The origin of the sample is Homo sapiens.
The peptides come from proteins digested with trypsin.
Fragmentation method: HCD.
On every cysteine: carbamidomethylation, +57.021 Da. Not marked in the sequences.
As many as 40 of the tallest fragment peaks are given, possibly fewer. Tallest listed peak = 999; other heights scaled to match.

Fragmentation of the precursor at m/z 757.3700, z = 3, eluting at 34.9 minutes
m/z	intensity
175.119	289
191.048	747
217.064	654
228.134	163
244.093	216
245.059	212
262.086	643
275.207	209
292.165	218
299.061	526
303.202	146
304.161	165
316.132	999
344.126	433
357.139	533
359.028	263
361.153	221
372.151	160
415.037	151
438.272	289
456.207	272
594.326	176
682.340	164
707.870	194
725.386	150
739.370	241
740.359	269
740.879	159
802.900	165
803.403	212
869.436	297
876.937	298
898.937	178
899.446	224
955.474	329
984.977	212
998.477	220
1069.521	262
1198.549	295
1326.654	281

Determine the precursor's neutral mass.
The expression (m/z − 1.00728) × 3 evaluates to 2269.088 Da.

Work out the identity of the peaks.
191.048	b1
262.086	b2
275.207	y2
361.153	b3
372.151	internal NEQ
438.272	y3
725.386	y6
869.436	y8
898.937	y16^2
899.446	y16^2 13C
955.474	y17^2
998.477	y9
1069.521	y10
1198.549	y11
1326.654	y12

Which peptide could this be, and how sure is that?
[Carbamyl]-M[Oxidation]AVLNEQVKEAEGSSAEYKK [very strong]

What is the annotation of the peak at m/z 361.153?
Assignment for m/z 361.153: b3, i.e. the first 3 residues (MAV), charge 1+.

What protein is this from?
Nuclear autoantigenic sperm protein (NASP, P49321), residues 618 to 637.